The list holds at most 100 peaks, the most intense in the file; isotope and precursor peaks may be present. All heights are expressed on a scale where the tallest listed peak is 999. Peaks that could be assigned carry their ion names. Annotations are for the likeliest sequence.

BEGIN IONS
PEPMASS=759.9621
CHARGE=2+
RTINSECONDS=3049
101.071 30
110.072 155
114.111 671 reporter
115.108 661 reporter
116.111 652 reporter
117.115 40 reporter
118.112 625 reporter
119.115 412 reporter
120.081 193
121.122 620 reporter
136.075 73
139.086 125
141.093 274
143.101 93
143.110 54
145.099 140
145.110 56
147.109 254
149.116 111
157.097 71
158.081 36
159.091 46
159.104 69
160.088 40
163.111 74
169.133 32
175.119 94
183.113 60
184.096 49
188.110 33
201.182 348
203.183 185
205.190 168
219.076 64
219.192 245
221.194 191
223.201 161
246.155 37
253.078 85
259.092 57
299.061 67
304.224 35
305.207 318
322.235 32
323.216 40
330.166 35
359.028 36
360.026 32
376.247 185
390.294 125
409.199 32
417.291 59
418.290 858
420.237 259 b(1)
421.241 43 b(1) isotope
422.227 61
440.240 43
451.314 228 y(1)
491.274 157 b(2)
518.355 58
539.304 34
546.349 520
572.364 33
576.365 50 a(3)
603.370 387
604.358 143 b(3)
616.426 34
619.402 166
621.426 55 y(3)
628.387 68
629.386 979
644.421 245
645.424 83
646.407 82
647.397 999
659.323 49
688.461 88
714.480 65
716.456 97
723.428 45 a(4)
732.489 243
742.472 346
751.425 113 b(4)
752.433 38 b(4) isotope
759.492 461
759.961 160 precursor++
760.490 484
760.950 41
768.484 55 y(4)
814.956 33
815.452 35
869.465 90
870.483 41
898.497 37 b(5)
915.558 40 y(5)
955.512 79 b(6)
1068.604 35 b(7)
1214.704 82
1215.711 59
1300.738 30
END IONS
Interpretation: [iTRAQ8plex]-DALFFGIK[iTRAQ8plex]
Est. probability: 0.90
Error: +1.9 ppm
Matched intensity: 31%
Bonds covered: 7 of 7
Protein: RRM domain-containing protein (C7M84_010175, A0A3R7Q8T0)
Species: Penaeus vannamei
Residues whose order the peaks leave open: none

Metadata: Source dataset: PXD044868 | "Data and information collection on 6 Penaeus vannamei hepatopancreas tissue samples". Organism: Penaeus vannamei. Conditions of this sample: material: hepatopancreas; treatment: white spot syndrome virus infection; time: 12 h post infection. Peptides were produced with trypsin as the protease. Which instrument? Q Exactive HF.